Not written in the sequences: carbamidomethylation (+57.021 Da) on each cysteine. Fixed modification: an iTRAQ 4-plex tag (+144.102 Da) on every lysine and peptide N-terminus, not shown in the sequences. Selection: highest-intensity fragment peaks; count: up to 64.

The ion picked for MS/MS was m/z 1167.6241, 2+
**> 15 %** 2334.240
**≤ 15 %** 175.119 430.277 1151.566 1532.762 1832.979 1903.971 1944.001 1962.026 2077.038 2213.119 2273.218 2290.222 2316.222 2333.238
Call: LDENGLTLEVQQLLGDGVVR with a sodium ion in place of a proton (+21.982 Da); the site is not settled, 0.40
Neutral mass: 2333.234 Da
Annotation: 175.119 y1; 430.277 y4; 1151.566 b9; 1832.979 y17; 2077.038 y19; 2334.240 precursor

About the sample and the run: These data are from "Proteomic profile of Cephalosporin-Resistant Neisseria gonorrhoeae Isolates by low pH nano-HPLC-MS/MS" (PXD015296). Derived from Neisseria gonorrhoeae. The sample: material: cells; medium: GC agar; time: 20 h growth; extract: whole-cell lysate, tryptic peptides; itraq channels: reference strain ATCC 49226 (114) and three cephalosporin-resistant clinical isolates (115, 116, 117). Enzymatic digestion was performed using trypsin. Acquisition was done on Q Exactive.